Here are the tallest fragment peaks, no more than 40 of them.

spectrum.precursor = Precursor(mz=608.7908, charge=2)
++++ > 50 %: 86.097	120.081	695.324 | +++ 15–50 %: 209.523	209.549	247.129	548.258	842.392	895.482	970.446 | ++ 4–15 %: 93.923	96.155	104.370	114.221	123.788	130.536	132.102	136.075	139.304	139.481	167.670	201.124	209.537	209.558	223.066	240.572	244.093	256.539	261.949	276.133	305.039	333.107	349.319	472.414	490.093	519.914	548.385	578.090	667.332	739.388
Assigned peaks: 120.08 -> F immonium | 86.10 -> L/I immonium | 695.32 -> b5 | 548.26 -> b4 | 247.13 -> y2 | 842.39 -> b6 | 970.45 -> b7 | 667.33 -> a5 | 132.10 -> y1 | 276.13 -> internal FQ | 244.09 -> internal QD | 136.08 -> Y immonium
Putative IDs: {"RYNNFFQDL": "near certain"}
Modifications: none
Formula: C56H77N15O16
Error: -0.2 ppm
Backbone bonds with an ion: 5 of 8
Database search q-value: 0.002

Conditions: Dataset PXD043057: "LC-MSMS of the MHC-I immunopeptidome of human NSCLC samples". The analysed material came from Homo sapiens. Experimental condition: material: lung tumor tissue; clinical group: non-small cell lung carcinoma; extract: MHC class I immunoprecipitation (W6/32), eluted peptides. Undigested sample; no protease applied. Spectra from orbitrap.